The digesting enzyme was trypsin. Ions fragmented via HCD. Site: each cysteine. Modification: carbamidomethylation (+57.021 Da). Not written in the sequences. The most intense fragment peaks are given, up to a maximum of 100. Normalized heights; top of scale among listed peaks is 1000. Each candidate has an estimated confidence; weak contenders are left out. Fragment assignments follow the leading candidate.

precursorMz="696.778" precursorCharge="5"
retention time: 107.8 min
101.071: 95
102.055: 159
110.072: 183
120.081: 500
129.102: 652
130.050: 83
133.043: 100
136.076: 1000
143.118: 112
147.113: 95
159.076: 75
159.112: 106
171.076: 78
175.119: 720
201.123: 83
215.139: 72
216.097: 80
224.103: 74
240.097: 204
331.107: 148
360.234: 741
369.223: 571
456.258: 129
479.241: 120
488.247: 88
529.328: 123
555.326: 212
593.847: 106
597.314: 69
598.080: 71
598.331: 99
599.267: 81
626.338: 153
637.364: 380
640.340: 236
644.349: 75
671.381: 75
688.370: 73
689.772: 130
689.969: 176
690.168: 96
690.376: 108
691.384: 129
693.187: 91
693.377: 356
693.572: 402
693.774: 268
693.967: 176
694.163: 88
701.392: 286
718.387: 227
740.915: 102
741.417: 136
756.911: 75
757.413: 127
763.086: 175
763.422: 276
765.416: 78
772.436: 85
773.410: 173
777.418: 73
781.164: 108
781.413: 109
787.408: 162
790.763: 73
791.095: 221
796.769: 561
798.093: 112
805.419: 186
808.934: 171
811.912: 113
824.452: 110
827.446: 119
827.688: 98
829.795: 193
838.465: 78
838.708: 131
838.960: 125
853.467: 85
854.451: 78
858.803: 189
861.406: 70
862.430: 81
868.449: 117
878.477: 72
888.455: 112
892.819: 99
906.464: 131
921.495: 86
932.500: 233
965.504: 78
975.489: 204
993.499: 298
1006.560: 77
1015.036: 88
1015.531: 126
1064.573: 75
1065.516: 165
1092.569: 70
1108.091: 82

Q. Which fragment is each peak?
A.
- 136.076: Imm-Y
- 360.234: y3
- 175.119: y1
- 796.769: y21^3
- 693.572: precursor-NH3^5 13C
- 637.364: y11^2
- 693.377: precursor-NH3^5
- 993.499: b9
- 701.392: y12^2
- 763.422: y20^3 13C
- 693.774: precursor-NH3^5 13C2
- 932.500: b17^2
- 718.387: b6
- 555.326: b5
- 975.489: b9-H2O
- 829.795: y22^3
- 858.803: y23^3
- 805.419: b7
- 763.086: y20^3
- 808.934: y14^2
- 787.408: b7-H2O
- 102.055: a1
- 906.464: b8
- 456.258: b4
- 757.413: y13-NH3^2 13C
- 529.328: y9^2
- 868.449: b16^2
- 811.912: b15^2
- 888.455: b8-H2O
- 593.847: y10^2
- 101.071: Imm-Q
- 488.247: b9-H2O^2
- 921.495: y25^3
- 130.050: b1
- 201.123: int(VT)
- 216.097: int(SQ)
- 965.504: a9
- 765.416: y13^2
- 159.076: a2
- 756.911: y13-NH3^2
- 1064.573: a10
- 878.477: a8
- 1092.569: b10
- 597.314: b11^2

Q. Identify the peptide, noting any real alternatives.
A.
1. (+42.01)-SGLRVYSTSVTGSREIKSQQSEVTRILDGKR | firm, 99%

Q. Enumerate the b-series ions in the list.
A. b1, b4, b5, b6, b7, b8, b9, b10, b11, b15, b16 and b17.

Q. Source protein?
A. SH3 domain-binding glutamic acid-rich-like protein 3 (SH3BGRL3, Q9H299), residues 2 to 32.